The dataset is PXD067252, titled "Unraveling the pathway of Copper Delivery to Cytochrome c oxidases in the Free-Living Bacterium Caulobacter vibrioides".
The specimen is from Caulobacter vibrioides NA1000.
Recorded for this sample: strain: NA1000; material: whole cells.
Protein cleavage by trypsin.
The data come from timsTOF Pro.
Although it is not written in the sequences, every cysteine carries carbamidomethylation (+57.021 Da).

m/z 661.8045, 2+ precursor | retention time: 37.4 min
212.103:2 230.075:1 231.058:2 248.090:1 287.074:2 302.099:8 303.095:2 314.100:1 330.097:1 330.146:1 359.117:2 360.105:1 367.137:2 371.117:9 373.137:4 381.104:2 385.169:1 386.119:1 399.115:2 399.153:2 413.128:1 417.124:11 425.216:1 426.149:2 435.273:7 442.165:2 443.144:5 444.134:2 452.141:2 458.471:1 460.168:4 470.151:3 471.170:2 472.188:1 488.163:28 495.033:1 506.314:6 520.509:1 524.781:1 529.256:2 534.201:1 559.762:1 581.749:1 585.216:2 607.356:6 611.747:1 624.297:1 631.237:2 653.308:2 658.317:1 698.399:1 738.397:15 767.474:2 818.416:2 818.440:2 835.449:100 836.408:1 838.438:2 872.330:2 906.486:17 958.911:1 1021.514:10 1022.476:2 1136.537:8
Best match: GEDDAPMTAFIR
Assignment confidence: 0.99
Could also be: none close
PTMs: none; Calculated monoisotopic mass: 1321.5973 Da; Error: -2.1 ppm; Intensity explained: 74%; Bond coverage: 8 of 11; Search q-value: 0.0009; Precursor neutral mass: 1321.594 Da; Cleavage: one end was not made by the enzyme; Residues whose order the peaks leave open: G1-E2, F10-R12
Annotation:
212.103 2 unknown
230.075 1 unknown
231.058 2 unknown
248.090 1 unknown
287.074 2 unknown
302.099 8 b3
303.095 2 unknown
314.100 1 unknown
330.097 1 unknown
330.146 1 internal-PMT
359.117 2 unknown
360.105 1 internal-EDD
367.137 2 unknown
371.117 9 unknown
373.137 4 unknown
381.104 2 unknown
385.169 1 unknown
386.119 1 unknown
399.115 2 b4-H2O
399.153 2 internal-DDAP
413.128 1 unknown
417.124 11 b4
425.216 1 unknown
426.149 2 unknown
435.273 7 y3
442.165 2 unknown
443.144 5 unknown
444.134 2 unknown
452.141 2 unknown
458.471 1 unknown
460.168 4 a5
470.151 3 b5-H2O
471.170 2 unknown
472.188 1 unknown
488.163 28 b5
495.033 1 unknown
506.314 6 y4
520.509 1 unknown
524.781 1 unknown
529.256 2 unknown
534.201 1 unknown
559.762 1 unknown
581.749 1 unknown
585.216 2 b6
607.356 6 y5
611.747 1 unknown
624.297 1 unknown
631.237 2 unknown
653.308 2 unknown
658.317 1 unknown
698.399 1 unknown
738.397 15 y6
767.474 2 unknown
818.416 2 y7-NH3
818.440 2 unknown
835.449 100 y7
836.408 1 unknown
838.438 2 unknown
872.330 2 unknown
906.486 17 y8
958.911 1 unknown
1021.514 10 y9
1022.476 2 unknown
1136.537 8 y10